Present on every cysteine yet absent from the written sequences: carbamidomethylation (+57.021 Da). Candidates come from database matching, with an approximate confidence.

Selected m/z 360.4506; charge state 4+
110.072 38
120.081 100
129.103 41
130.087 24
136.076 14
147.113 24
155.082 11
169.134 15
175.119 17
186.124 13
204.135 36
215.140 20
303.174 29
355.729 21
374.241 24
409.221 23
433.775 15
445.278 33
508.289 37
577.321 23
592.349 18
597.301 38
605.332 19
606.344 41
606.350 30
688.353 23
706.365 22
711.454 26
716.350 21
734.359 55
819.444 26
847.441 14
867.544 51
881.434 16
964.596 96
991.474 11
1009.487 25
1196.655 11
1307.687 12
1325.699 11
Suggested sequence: LEVRPDHFAGLGK
How sure: 0.99
Modified residues: none | Chemical formula: C65H103N19O18 | Calculated mass: 1437.7728 Da | Bonds covered: 7 of 12 | Precursor neutral mass: 1437.773 Da
Fragment assignments: 110.072 H immonium, 120.081 F immonium, 129.103 y1-H2O+, 130.087 y1-NH3+, 147.113 y1+, 186.124 y2-H2O+, 204.135 y2+, 215.140 a2+, 374.241 y4+, 445.278 y5+, 592.349 y6+, 819.444 a7+, 847.441 b7+, 1196.655 y11+, 1307.687 y12-H2O+, 1325.699 y12+

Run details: Organism(s): Sordaria macrospora. Experimental condition: material: mycelium; medium: Sordaria Westergaard's medium with 50 nM biotin and 40 mg/L arginine; time: 4 days growth; treatment: biotin boost 10 µM, 30 min; extract: biotin affinity purification (Strep-Tactin). Cleavage enzyme: trypsin. Run on Q Exactive HF. Where isotope peaks gave a fragment's charge, it was converted to its singly charged m/z.